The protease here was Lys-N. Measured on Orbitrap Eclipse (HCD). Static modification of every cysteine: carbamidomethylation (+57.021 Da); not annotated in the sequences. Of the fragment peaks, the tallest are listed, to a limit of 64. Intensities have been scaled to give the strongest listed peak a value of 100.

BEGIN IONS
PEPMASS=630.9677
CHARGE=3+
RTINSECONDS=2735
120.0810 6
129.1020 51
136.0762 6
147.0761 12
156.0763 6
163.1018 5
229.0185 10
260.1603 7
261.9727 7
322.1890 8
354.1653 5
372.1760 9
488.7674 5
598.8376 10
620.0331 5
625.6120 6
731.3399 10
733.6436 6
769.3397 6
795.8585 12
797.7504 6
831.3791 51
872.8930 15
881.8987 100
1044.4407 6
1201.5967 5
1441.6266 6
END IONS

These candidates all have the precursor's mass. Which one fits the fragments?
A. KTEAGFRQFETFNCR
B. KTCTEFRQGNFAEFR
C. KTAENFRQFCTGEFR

C - KTAENFRQFCTGEFR. Per candidate, the matched b and y ions number 3 for A, 3 for B and 7 for C.

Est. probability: 0.99
Assigned peaks: 322.19 (y2) | 769.34 (y6) | 1044.44 (y8) | 731.34 (y11(2+)) | 795.86 (y12(2+)) | 831.38 (y13(2+)) | 881.90 (y14(2+)) | 872.89 (y14-H2O(2+)) | 120.08 (imm(F))